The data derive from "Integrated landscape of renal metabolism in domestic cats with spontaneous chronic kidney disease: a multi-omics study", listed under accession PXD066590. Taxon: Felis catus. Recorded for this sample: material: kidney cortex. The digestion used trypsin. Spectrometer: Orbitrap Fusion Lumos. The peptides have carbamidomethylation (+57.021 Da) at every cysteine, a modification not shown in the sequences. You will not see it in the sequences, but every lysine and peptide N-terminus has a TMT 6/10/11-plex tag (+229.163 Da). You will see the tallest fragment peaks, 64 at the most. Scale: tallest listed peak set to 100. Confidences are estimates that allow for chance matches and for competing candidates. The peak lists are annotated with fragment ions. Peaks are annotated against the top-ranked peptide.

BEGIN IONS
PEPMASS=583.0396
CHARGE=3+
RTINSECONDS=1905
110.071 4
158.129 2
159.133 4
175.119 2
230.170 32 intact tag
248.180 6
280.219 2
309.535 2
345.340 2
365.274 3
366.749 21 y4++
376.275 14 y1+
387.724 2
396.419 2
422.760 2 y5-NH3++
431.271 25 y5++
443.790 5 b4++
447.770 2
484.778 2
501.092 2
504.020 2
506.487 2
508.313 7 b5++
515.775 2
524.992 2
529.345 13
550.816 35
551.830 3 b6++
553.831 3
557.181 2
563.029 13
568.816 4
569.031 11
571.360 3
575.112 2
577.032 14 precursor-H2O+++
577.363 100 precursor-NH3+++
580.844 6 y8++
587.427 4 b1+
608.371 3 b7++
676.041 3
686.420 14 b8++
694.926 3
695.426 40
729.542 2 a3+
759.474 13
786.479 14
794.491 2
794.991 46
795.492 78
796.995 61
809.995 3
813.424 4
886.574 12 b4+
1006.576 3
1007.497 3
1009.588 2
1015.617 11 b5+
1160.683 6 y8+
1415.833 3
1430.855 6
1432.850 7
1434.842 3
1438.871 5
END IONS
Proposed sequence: KGIEESLRK
How sure: confident, 99%
Next best: none in contention
Formula: C69[13C]12H142N17[15N]3O21; Precursor error: -0.1 ppm; Protein: 3-hydroxyacyl-CoA dehydrogenase (HADH, A0ABI7YAW0); Position in protein: 74-82; Taxon: Felis catus; Neutral mass: 1746.097 Da